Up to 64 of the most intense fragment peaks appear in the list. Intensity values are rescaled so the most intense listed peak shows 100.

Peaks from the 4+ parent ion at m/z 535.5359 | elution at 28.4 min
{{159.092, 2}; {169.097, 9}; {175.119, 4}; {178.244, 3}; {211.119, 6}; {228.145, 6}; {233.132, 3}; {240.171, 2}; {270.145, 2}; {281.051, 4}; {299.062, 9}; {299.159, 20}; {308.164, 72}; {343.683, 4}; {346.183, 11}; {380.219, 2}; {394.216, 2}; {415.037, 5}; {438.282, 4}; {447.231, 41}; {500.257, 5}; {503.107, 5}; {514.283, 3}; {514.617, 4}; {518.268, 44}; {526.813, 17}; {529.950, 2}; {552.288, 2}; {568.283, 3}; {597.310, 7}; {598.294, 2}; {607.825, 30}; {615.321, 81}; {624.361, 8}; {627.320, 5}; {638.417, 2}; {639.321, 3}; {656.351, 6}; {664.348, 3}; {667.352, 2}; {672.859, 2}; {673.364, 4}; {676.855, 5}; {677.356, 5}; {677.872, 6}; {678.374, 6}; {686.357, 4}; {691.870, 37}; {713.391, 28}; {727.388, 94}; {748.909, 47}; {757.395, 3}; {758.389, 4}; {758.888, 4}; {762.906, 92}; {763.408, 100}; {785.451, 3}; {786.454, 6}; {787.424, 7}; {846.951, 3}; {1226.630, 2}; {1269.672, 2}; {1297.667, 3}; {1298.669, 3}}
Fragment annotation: y1+ at 175.12, y3+ at 346.18, y4+ at 447.23, y5+ at 518.27, y6+ at 615.32, y6++ at 308.16, y7+ at 686.36, y7++ at 343.68, y8+ at 757.40, y13++ at 627.32, y14++ at 676.86, y15++ at 758.39, b2+ at 228.15, b4+ at 438.28, b5+ at 624.36, b6+ at 787.42, b6++ at 394.22, b10++ at 607.83, b11++ at 656.35, b12++ at 691.87, b13++ at 727.39, b14++ at 762.91, b16++ at 846.95, y5-H2O+ at 500.26, y6-H2O+ at 597.31, y6-NH3+ at 598.29, y6-H2O++ at 299.16, b2-NH3+ at 211.12, internal-PA at 169.10, internal-PAT at 270.15, W immonium at 159.09, y14++ isotope at 677.36, y15++ isotope at 758.89, b14++ isotope at 763.41
Proposed peptide: ARPIWYVGRDPAAAPATGNR - very high, 99%
Modified residues: none
Precursor mass error: +0.5 ppm
Explained intensity: 80%
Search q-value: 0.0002
Species: Homo sapiens
Observed mass: 2138.114 Da

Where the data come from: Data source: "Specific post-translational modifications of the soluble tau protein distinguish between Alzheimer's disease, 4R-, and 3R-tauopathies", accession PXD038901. The sample is from Homo sapiens. Sample details: material: post mortem brain cortex. Proteolysis was carried out with trypsin. Fragmentation was carried out by HCD, with Orbitrap Fusion Lumos as the instrument.